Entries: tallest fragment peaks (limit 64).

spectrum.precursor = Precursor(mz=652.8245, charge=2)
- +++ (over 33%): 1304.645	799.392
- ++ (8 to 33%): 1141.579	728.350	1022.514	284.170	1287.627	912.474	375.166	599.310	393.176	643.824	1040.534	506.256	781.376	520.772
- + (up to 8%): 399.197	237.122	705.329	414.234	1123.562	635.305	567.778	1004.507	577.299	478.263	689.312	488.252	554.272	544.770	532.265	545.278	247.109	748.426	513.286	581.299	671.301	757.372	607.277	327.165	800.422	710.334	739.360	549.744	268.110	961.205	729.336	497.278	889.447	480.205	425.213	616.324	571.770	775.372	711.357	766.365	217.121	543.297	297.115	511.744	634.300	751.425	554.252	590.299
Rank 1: YTQLAESIDHK (confidence 0.99)
Modified residues: none | Formula: C57H89N15O20 | Calculated monoisotopic mass: 1303.6408 Da | Matched intensity: 82% | Backbone bonds with an ion: 8 of 10 | Protein match: Rubrerythrin diiron-binding domain-containing protein (Amuc_2055, B2UP94) | Species: Akkermansia muciniphila | Neutral mass: 1303.634 Da
Fragment assignments:
- a2, 237.122
- b2-H2O, 247.109
- y2, 284.170
- b3-H2O, 375.166
- b3, 393.176
- y3, 399.197
- TQLA internal, 414.234
- a4, 478.263
- b4-H2O, 488.252
- b4, 506.256
- y9++, 520.772
- b5, 577.299
- y5-H2O, 581.299
- y5, 599.310
- prec-H2O++, 643.824
- b6-NH3, 689.312
- y6-H2O, 710.334
- y6, 728.350
- y7-H2O, 781.376
- y7, 799.392
- y8, 912.474
- y9-H2O, 1022.514
- y9, 1040.534
- y10-H2O, 1123.562
- y10, 1141.579
- prec, 1304.645

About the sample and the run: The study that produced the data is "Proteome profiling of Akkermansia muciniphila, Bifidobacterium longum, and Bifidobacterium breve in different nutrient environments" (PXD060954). Species: Akkermansia muciniphila ATCC BAA-835. The sample: strain: ATCC BAA-835; treatment: monoculture; medium: BHI base medium; material: cell pellet; time: 24 h. Cleaved with trypsin. Instrument | timsTOF Pro.